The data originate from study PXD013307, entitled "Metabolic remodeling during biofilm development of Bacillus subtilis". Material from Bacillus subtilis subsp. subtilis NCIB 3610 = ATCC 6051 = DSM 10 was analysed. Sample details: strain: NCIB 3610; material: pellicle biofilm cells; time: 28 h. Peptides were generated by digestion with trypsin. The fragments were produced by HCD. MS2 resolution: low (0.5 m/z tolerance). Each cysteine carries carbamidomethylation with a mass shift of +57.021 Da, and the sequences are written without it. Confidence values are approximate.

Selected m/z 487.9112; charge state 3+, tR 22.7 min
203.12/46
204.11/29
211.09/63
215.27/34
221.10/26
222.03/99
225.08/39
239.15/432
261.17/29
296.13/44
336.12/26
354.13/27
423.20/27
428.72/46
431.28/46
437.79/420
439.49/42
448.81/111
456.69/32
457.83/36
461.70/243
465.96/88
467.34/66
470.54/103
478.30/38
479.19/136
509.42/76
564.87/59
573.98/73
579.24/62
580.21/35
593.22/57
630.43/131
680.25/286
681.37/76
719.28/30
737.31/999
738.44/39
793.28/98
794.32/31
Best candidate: TTIESHLTTTSDR (prob. 99%)
Modifications: none
Elemental formula: C59H100N18O25
Organism: Bacillus subtilis
Precursor neutral mass: 1460.712 Da
Order taken from the database: T10-R13
Peaks accounted for: 203.12 = b2; 465.96 = y8^2+; 478.30 = y4; 509.42 = y9^2+; 573.98 = y10^2+; 579.24 = y5; 630.43 = y11^2+; 680.25 = y6; 681.37 = y6 13C; 793.28 = y7; 794.32 = y7 13C